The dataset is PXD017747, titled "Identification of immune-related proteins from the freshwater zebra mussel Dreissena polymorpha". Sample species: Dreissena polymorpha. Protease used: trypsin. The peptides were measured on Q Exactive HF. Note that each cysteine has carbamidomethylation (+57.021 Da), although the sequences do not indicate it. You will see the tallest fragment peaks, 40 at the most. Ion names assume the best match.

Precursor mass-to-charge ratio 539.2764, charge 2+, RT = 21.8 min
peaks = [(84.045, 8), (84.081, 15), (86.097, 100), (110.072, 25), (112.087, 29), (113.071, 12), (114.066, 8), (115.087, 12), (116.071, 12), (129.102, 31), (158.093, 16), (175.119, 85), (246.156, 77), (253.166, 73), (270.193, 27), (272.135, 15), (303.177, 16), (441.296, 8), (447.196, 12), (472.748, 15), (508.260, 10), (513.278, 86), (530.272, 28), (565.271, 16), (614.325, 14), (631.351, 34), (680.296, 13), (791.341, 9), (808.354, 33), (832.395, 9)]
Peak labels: imm(L/I) at 86.097; b4 at 513.278; y1 at 175.119; y2 at 246.156; b2-NH3 at 253.166; y6 at 808.354; imm(R-NH3) at 112.087; p-H2O²⁺ at 530.272; b2 at 270.193; y4 at 565.271; y1-NH3 at 158.093; b5 at 614.325; y5 at 680.296; y3-NH3 at 447.196; b6 at 832.395; imm(Q-NH3) at 84.045
ID: LRQDTW(diox)AR
Confidence in the match: high
Next best: none
Mods: dioxidation on W6; Matched intensity: 74%; Bond coverage: 6 of 7; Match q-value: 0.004; From protein: Reelin (DPMN_004902, A0A9D4RW06)